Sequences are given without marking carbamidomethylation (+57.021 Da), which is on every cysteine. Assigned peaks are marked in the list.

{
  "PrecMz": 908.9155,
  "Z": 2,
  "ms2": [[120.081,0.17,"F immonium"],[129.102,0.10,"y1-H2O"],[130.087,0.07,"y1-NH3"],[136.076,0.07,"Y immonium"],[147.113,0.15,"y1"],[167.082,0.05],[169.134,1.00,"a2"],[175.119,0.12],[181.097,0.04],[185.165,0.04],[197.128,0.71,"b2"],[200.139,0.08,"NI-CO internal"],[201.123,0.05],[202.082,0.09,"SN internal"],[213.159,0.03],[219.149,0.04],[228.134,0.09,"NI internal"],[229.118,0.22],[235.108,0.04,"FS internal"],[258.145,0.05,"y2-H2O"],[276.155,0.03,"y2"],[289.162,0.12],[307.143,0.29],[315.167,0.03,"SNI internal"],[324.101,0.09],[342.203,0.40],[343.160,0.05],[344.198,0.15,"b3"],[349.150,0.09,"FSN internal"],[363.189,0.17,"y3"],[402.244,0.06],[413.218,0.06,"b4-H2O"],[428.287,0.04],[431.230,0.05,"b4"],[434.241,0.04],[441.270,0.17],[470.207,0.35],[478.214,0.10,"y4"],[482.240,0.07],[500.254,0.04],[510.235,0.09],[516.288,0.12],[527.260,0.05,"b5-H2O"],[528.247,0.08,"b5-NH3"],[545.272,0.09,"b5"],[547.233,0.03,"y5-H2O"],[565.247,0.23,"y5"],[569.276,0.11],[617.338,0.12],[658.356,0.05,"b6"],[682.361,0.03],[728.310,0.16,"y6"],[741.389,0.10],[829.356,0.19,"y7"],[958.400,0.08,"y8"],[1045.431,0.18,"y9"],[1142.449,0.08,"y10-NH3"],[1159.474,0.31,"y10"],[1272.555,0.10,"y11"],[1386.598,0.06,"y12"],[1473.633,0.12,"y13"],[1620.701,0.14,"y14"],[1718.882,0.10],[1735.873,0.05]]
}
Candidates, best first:
- PVFSNINSETYSDSEK: firm
Formula: C78H117N19O31 | Precursor mass error: +0.1 ppm | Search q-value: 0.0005 | Measured neutral mass: 1815.816 Da | Residues the ladder does not order: P1-V2

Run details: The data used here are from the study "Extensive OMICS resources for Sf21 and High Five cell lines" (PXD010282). The study covers Spodoptera frugiperda and Trichoplusia ni. Sample conditions: strain: Sf21; material: cells; extract: tryptic peptides, high pH reversed-phase prefractionated; method: MaxQuant Andromeda peak list, HCD FTMS. The digest was prepared with trypsin. Fragment peaks have been charge-reduced to 1+ wherever their charge could be determined.